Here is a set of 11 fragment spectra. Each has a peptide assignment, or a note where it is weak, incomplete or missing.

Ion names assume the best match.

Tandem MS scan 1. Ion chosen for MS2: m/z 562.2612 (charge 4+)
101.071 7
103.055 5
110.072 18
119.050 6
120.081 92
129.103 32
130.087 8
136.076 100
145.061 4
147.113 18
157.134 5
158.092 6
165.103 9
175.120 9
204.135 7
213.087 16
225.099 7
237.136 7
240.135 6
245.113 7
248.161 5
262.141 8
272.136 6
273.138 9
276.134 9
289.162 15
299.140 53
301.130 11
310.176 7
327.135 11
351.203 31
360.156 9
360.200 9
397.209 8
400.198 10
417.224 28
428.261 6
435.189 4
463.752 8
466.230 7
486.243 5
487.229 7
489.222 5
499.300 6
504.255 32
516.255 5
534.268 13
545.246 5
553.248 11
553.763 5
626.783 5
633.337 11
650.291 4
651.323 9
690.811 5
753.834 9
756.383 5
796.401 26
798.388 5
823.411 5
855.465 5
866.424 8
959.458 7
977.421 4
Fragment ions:
175.120,y1
289.162,y3
360.200,y4
417.224,y5
504.255,y6
651.323,y7
866.424,y10
276.134,b2
977.421,b8
489.222,b8^2+
553.248,b9^2+
626.783,b10^2+
690.811,b11^2+
158.092,y1-NH3
272.136,y3-NH3
400.198,y5-NH3
486.243,y6-H2O
487.229,y6-NH3
753.834,b13-H2O^2+
101.071,imm Q
110.072,imm H
120.081,imm F
Assignment: FQGQNHHQQFQGSAFSGAGGR
Estimated confidence: 99%
Alternative assignments: none

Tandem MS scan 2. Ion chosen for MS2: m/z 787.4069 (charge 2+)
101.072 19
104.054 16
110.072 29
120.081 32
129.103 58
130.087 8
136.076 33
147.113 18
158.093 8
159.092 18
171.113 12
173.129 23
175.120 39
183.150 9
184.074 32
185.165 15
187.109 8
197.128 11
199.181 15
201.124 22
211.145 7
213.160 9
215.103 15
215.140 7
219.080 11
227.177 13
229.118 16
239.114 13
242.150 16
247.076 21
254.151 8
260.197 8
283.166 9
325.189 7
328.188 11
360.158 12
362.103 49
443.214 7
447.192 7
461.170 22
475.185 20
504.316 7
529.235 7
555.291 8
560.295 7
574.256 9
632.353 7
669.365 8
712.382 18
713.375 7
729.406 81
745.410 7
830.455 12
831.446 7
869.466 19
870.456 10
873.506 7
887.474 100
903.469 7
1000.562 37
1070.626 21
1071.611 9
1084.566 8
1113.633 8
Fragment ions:
175.120,y1
632.353,y5
729.406,y6
830.455,y7
887.474,y8
1000.562,y9
1113.633,y10
215.103,b2
461.170,b4
574.256,b5
158.093,y1-NH3
712.382,y6-NH3
869.466,y8-H2O
870.456,y8-NH3
187.109,a2
360.158,internal-MDL
362.103,internal-DMD
475.185,internal-DMDL
555.291,internal-PPFNV
104.054,imm M
120.081,imm F
Assignment: VDMDLIGTPPFNVR
Estimated confidence: 99%
Alternative assignments: none

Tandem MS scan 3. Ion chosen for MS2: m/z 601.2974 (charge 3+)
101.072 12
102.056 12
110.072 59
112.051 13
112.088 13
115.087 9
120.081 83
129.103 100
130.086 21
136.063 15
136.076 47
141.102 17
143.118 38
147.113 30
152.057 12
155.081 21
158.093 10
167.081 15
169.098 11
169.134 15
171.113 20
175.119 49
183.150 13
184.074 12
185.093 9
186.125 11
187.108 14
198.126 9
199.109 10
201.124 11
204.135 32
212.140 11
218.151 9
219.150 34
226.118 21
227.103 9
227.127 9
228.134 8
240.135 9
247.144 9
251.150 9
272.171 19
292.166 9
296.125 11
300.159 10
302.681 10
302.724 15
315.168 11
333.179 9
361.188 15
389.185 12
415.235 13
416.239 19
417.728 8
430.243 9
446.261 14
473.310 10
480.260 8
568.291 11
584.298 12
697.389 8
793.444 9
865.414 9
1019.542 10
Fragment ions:
147.113,y1
204.135,y2
333.179,y3
446.261,y4
793.444,y7
1019.542,y9
129.103,y1-H2O
130.086,y1-NH3
186.125,y2-H2O
187.108,y2-NH3
315.168,y3-H2O
300.159,b6-NH3^2+
169.134,a2
226.118,internal-PGA
389.185,internal-PGAY
102.056,imm E
120.081,imm F
136.076,imm Y
Assignment: VPGAYKS(ph)PESFILEGK
Estimated confidence: 70%
Alternative assignments: VPGAY(ph)KSPESFILEGK (15%)
Same sequence; the site is what is uncertain.

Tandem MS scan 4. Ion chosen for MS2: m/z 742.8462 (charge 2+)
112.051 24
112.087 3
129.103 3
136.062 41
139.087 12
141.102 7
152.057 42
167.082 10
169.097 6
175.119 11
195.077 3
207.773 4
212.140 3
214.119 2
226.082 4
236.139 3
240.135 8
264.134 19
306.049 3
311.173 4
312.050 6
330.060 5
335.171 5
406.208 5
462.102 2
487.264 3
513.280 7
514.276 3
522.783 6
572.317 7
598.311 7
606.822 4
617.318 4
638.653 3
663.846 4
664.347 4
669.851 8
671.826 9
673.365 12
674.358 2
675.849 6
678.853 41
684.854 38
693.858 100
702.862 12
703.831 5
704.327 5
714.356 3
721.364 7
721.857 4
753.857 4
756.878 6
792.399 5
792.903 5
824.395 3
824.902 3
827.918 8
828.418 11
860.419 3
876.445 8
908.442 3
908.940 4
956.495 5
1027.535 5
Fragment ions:
175.119,y1
406.208,y4
673.365,y7
487.264,y10^2+
522.783,y11^2+
572.317,y12^2+
956.495,y10-NH3
1027.535,y11-NH3
606.822,y13-H2O^2+
714.356,b8-H3PO4
693.858,parent-H3PO4^2+
112.087,imm R-NH3
Assignment: S(ph)SSVAGSRPGLSGSR
Estimated confidence: 60%
Alternative assignments: SSS(ph)VAGSRPGLSGSR (25%); something unlisted (15%)
Same sequence; the site is what is uncertain.

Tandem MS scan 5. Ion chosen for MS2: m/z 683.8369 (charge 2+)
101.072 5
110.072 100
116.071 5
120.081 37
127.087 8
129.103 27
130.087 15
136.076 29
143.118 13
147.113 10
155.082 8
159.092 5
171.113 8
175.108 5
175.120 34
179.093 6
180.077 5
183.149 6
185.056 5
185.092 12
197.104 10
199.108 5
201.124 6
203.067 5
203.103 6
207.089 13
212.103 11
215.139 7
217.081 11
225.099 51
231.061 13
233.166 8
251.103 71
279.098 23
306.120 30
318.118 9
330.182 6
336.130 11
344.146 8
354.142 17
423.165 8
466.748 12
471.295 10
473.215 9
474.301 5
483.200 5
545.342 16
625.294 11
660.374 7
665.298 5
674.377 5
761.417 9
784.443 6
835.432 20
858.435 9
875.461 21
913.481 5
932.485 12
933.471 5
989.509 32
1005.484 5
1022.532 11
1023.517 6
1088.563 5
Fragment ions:
175.120,y1
625.294,y5
835.432,y7
932.485,y8
466.748,y8^2+
989.509,y9
1088.563,y10
279.098,b2
251.103,a2
120.081,imm F
136.076,imm Y
Assignment: DYVGPPIFTSDR
Estimated confidence: 99%
Alternative assignments: none

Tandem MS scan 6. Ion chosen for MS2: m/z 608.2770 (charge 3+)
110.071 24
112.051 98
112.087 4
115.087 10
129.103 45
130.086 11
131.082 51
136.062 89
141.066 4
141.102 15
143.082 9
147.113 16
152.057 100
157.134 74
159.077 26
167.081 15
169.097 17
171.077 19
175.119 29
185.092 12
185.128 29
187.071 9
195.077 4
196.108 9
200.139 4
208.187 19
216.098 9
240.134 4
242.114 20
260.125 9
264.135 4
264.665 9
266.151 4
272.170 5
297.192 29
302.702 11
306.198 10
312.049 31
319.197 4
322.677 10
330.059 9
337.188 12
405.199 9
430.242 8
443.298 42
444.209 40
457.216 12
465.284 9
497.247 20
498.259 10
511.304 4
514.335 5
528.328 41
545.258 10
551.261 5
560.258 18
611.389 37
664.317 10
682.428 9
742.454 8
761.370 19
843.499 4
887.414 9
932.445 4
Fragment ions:
147.113,y1
443.298,y4
514.335,y5
611.389,y6
306.198,y6^2+
682.428,y7
159.077,b2
216.098,b3
545.258,b6
129.103,y1-H2O
130.086,y1-NH3
141.066,b2-H2O
131.082,a2
Assignment: SAGEISNDDT(ph)AAPAPAKK
Estimated confidence: 60%
Alternative assignments: SAGEIS(ph)NDDTAAPAPAKK (25%)
Same sequence; the site is what is uncertain.

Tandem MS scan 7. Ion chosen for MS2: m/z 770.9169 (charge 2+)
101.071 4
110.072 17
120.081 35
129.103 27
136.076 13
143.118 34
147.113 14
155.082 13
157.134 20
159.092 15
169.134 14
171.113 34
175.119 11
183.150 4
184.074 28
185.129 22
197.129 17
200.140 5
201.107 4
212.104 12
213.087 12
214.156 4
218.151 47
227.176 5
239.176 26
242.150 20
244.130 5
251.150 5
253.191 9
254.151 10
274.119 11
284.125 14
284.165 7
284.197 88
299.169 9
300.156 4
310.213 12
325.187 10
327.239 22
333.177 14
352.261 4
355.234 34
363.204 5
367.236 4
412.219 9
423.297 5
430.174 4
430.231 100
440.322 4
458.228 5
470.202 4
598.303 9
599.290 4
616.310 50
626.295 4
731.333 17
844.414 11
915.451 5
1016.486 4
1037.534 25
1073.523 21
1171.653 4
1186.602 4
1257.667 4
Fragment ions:
147.113,y1
218.151,y2
333.177,y3
430.231,y4
616.310,y5
731.333,y6
844.414,y7
915.451,y8
458.228,y8^2+
1016.486,y9
1073.523,y10
1186.602,y11
1257.667,y12
171.113,b2
284.197,b3
355.234,b4
129.103,y1-H2O
200.140,y2-H2O
412.219,y4-H2O
598.303,y5-H2O
599.290,y5-NH3
143.118,a2
327.239,a4
157.134,internal-LA-CO
185.129,internal-LA
213.087,internal-PD
227.176,internal-LL
242.150,internal-ALG
284.125,internal-PDA
300.156,internal-ALD
470.202,internal-WPDA
159.092,imm W
Assignment: GLLALGTALDWPDAK
Estimated confidence: 90%
Alternative assignments: none

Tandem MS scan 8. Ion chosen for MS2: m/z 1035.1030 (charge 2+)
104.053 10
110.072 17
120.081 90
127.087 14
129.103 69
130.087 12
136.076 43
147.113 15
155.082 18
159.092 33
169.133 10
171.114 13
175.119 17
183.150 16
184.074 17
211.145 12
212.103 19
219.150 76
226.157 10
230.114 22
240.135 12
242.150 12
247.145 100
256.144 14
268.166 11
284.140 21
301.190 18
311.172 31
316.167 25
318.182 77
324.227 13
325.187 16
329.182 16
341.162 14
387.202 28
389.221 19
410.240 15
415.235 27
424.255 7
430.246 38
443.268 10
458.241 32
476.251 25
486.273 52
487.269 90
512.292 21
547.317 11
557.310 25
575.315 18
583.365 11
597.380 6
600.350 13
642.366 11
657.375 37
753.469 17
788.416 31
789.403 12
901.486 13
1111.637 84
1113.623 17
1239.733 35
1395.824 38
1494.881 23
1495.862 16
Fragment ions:
147.113,y1
430.246,y3
487.269,y4
600.350,y5
657.375,y6
788.416,y7
1111.637,y10
1239.733,y11
1395.824,y13
1494.881,y14
247.145,b2
318.182,b3
389.221,b4
476.251,b5
575.315,b6
129.103,y1-H2O
130.087,y1-NH3
316.167,y2-NH3
458.241,b5-H2O
557.310,b6-H2O
219.150,a2
127.087,internal-GP-CO
155.082,internal-GP
171.114,internal-VA
183.150,internal-PL-CO
211.145,internal-PL
212.103,internal-AAS-H2O
226.157,internal-KP
230.114,internal-AAS
242.150,internal-VAA
256.144,internal-PW-CO
268.166,internal-IGP
284.140,internal-PW
324.227,internal-PLL
325.187,internal-GIGP
329.182,internal-VAAS
341.162,internal-GPW
512.292,internal-PLLMG
104.053,imm M
120.081,imm F
159.092,imm W
Assignment: FVAASVVGVKPLLMGIGPWK
Estimated confidence: 99%
Alternative assignments: none

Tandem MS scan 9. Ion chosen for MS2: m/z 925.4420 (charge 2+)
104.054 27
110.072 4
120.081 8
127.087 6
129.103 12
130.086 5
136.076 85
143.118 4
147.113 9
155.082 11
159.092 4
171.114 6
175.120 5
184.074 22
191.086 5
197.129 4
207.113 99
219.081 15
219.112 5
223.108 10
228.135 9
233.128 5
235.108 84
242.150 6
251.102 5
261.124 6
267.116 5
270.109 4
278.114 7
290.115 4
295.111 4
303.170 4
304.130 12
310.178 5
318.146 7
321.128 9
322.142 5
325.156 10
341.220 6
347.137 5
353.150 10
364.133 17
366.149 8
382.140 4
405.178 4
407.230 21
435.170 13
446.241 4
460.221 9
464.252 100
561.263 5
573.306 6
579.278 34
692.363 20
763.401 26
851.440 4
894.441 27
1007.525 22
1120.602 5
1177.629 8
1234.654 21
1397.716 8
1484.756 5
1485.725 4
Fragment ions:
147.113,y1
310.178,y2
407.230,y3
464.252,y4
579.278,y5
692.363,y6
763.401,y7
894.441,y8
1007.525,y9
1120.602,y10
1177.629,y11
1234.654,y12
1397.716,y13
1484.756,y14
235.108,b2
366.149,b3
129.103,y1-H2O
130.086,y1-NH3
446.241,y4-H2O
561.263,y5-H2O
435.170,b4-H2O
207.113,a2
127.087,internal-GP-CO
143.118,internal-GL-CO
155.082,internal-GP
171.114,internal-GL
191.086,internal-MS-CO
219.081,internal-MS
223.108,internal-SY-CO
228.135,internal-GGL
233.128,internal-PY-CO
251.102,internal-SY
261.124,internal-PY
267.116,internal-YM-CO
270.109,internal-DGP
278.114,internal-YGG
295.111,internal-YM
318.146,internal-GPY
341.220,internal-GGLL
104.054,imm M
136.076,imm Y
Assignment: AYMSYGGLLMALDGPYK
Estimated confidence: 99%
Alternative assignments: none

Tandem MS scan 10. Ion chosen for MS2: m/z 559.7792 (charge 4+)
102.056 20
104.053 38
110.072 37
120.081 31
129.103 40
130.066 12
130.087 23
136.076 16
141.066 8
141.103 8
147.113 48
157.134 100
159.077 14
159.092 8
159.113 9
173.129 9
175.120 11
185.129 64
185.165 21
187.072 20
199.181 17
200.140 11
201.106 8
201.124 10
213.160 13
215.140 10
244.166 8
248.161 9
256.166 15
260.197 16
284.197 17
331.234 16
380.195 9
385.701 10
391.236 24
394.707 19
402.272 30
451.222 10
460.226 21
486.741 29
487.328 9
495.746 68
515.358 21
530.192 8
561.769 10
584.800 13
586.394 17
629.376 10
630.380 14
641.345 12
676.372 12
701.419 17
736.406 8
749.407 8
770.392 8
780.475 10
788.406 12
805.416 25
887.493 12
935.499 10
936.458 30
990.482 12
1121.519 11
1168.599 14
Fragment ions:
147.113,y1
260.197,y2
331.234,y3
402.272,y4
515.358,y5
586.394,y6
701.419,y7
887.493,y9
380.195,b3
788.406,b7
394.707,b7^2+
460.226,b8^2+
990.482,b9
495.746,b9^2+
1121.519,b10
129.103,y1-H2O
130.087,y1-NH3
770.392,b7-H2O
385.701,b7-H2O^2+
451.222,b8-H2O^2+
486.741,b9-H2O^2+
102.056,a1
215.140,a2
141.066,internal-GT-H2O
157.134,internal-AL-CO
159.077,internal-GT
185.129,internal-AL
187.072,internal-GE
256.166,internal-ALA
530.192,internal-PMGED
104.053,imm M
110.072,imm H
Assignment: EIHLGTHMAMPMGEDALAALK
Estimated confidence: 99%
Alternative assignments: none

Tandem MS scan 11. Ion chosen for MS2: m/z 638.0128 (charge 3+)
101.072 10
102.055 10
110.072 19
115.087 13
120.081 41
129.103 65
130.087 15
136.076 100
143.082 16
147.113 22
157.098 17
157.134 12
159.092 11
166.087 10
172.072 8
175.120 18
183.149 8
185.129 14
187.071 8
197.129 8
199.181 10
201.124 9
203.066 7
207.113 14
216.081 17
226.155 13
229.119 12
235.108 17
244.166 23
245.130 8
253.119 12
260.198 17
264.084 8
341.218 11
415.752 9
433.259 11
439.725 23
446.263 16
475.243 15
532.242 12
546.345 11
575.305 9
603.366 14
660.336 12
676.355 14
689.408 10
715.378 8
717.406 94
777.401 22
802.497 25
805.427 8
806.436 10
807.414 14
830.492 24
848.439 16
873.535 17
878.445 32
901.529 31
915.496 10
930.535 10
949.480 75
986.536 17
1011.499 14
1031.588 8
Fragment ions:
147.113,y1
260.198,y2
446.263,y4
575.305,y5
676.355,y6
777.401,y7
848.439,y8
1011.499,y9
433.259,b3
546.345,b4
603.366,b5
717.406,b6
830.492,b7
415.752,b7^2+
901.529,b8
129.103,y1-H2O
130.087,y1-NH3
689.408,a6
802.497,a7
873.535,a8
102.055,imm E
136.076,imm Y
Assignment: RLYIGNLAYATTEGELK
Estimated confidence: 99%
Alternative assignments: none

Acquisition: Organism(s): Neurospora crassa. The digesting enzyme was trypsin. The measurements were made on Q Exactive.